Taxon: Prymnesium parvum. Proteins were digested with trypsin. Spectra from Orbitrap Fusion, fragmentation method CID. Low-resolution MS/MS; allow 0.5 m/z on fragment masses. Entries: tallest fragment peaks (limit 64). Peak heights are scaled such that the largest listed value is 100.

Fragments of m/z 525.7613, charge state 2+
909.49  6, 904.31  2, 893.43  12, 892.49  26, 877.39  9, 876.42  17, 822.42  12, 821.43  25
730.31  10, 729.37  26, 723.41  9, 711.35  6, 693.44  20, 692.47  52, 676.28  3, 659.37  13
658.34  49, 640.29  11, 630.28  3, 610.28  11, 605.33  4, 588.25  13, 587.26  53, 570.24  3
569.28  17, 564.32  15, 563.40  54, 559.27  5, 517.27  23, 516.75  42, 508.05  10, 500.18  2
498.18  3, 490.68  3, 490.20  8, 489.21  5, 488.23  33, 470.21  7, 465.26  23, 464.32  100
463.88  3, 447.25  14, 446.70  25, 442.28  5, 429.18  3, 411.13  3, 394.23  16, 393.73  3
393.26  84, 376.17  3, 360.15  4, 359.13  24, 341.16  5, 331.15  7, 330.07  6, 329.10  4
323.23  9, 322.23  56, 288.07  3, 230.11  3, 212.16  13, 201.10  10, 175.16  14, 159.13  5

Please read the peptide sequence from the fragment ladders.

The precursor appears at m/z 525.7613 with charge 2+; its neutral mass is 1049.508 Da.

Starting from water plus a proton (19.018), the y series reads from the C-terminus:
y1 175.16: +156.14 = R
y2 322.23: +147.07 = F
y3 393.26: +71.03 = A
y4 464.32: +71.06 = A
y5 563.40: +99.08 = V
y6 692.47: +129.07 = E
y7 821.43: +128.96 = E
y8 892.49: +71.06 = A
Difference between MH+ and the last y ion: 158.03 = a gap (could be A + S, or G + T, in either order)

Reading from the N-terminal end, the b series starts at a proton (1.007):
b2 159.13: +158.12 = a gap (could be A + S, or G + T, in either order)
b3 230.11: +70.98 = A
b4 359.13: +129.02 = E
b5 488.23: +129.10 = E
b6 587.26: +99.03 = V
b7 658.34: +71.08 = A
b8 729.37: +71.03 = A
b9 876.42: +147.05 = F
What remains between the final b ion and the whole peptide (MH+, less water)? 156.08 = R

So far the sequence reads <158.12>AEEVAAFR, with masses in place of the unread parts.

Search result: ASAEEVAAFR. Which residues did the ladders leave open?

The gap of 158.12 is AS, calculated 158.069.
Whole peptide: calculated 1049.514 Da, measured 1049.508.

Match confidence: high, 99%
Peak identities: 464.32 (y4), 393.26 (y3), 322.23 (y2), 563.40 (y5), 587.26 (b6), 692.47 (y6), 658.34 (b7), 516.75 (prec-H2O 2+), 488.23 (b5), 892.49 (y8), 729.37 (b8), 446.70 (y8 2+), 821.43 (y7), 359.13 (b4), 465.26 (y4 isotope), 693.44 (y6 isotope), 876.42 (b9), 569.28 (b6-H2O), 564.32 (y5 isotope), 175.16 (y1), 588.25 (b6 isotope), 659.37 (b7 isotope), 212.16 (b3-H2O), 893.43 (y8 isotope), 822.42 (y7 isotope), 640.29 (b7-H2O), 730.31 (b8 isotope), 877.39 (b9 isotope), 470.21 (b5-H2O), 331.15 (a4), 711.35 (b8-H2O), 489.21 (b5 isotope), 341.16 (b4-H2O), 559.27 (a6), 159.13 (b2), 360.15 (b4 isotope), 230.11 (b3), 570.24 (b6-H2O isotope), 376.17 (y3-NH3)